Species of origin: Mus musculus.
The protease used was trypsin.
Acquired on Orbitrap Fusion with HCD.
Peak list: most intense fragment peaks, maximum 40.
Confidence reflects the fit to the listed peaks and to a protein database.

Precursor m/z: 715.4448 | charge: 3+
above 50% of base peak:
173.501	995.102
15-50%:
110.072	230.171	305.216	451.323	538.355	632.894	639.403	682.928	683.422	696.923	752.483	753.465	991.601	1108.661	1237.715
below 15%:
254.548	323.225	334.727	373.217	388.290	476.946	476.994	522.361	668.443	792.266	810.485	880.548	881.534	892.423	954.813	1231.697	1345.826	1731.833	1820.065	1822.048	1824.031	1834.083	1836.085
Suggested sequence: (+304.21)-GIK(+304.21)EEVQLTSK(+304.21) [very strong]
Theoretical neutral mass: 2143.3034 Da
Share of listed intensity explained: 31%
Bonds covered: 6 of 10
Protein match: Stalled ribosome sensor GCN1 (Gcn1, E9PVA8)
Location: 819-829
Neutral mass: 2143.313 Da
Order taken from the database: G1-E4, E5-V6
Annotated peaks:
y1	451.323
y2	538.355
y3	639.403
y4	752.483
y5	880.548
y7	1108.661
b6 2+	632.894
b7 2+	696.923
b8 2+	753.465
cleaved tag	305.216